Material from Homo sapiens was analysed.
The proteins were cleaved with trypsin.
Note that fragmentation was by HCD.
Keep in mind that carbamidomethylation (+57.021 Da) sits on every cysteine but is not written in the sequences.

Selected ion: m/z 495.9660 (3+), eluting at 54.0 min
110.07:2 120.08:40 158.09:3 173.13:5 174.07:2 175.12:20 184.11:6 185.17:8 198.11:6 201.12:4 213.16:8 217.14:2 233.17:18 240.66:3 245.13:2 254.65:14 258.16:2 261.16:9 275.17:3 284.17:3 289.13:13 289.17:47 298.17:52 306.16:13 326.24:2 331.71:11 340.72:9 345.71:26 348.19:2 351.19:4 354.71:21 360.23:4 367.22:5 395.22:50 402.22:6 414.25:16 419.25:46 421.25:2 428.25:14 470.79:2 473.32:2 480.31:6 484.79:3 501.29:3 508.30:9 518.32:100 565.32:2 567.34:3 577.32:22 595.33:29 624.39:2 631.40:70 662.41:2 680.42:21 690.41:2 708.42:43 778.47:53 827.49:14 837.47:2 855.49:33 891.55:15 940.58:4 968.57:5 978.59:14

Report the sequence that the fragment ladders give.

Precursor m/z 495.9660 at 3+ works out to 1484.876 Da neutral mass.

y fragments, read from the C-terminus, starting with one water and one proton (19.018):
y1 175.12: +156.10 = R
y2 306.16: +131.04 = M
y3 419.25: +113.09 = L/I
y4 518.32: +99.07 = V
y5 631.40: +113.08 = L/I
y6 778.47: +147.07 = F
y7 891.55: +113.08 = L/I
y8 978.59: +87.04 = S
End of the y ladder to MH+: 507.29 = an open gap

Stepping through the b ions from the N-terminus, beginning from a proton (1.007):
b2 258.16: +257.15 = maybe E + K, or R + T; order not shown
b3 395.22: +137.06 = H
b4 508.30: +113.08 = L/I
b5 595.33: +87.03 = S
b6 708.42: +113.09 = L/I
b7 855.49: +147.07 = F
b8 968.57: +113.08 = L/I

The steps fix {257.15}HLSLFLVLMR, where a mass stands for residues that they leave open. L is written for L/I.

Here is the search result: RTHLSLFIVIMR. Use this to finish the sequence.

257.15 Da is RT, whose residues add up to 257.149.
The peptide's calculated mass is 1484.865 Da.

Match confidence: 99%
Assigned peaks: 175.12 -> y1 | 306.16 -> y2 | 419.25 -> y3 | 518.32 -> y4 | 631.40 -> y5 | 778.47 -> y6 | 891.55 -> y7 | 978.59 -> y8 | 258.16 -> b2 | 395.22 -> b3 | 198.11 -> b3(2+) | 508.30 -> b4 | 254.65 -> b4(2+) | 595.33 -> b5 | 298.17 -> b5(2+) | 708.42 -> b6 | 354.71 -> b6(2+) | 855.49 -> b7 | 428.25 -> b7(2+) | 968.57 -> b8 | 484.79 -> b8(2+) | 158.09 -> y1-NH3 | 289.13 -> y2-NH3 | 402.22 -> y3-NH3 | 501.29 -> y4-NH3 | 577.32 -> b5-H2O | 289.17 -> b5-H2O(2+) | 690.41 -> b6-H2O | 345.71 -> b6-H2O(2+) | 837.47 -> b7-H2O | 367.22 -> a3 | 480.31 -> a4 | 567.34 -> a5 | 680.42 -> a6 | 827.49 -> a7 | 940.58 -> a8 | 173.13 -> int. LS-CO | 185.17 -> int. IV-CO | 201.12 -> int. LS | 213.16 -> int. IV | 217.14 -> int. IM-CO | 233.17 -> int. LF-CO | 245.13 -> int. IM | 261.16 -> int. LF | 326.24 -> int. IVI | 348.19 -> int. SLF | 360.23 -> int. FIV | 473.32 -> int. LFIV | 110.07 -> immonium H | 120.08 -> immonium F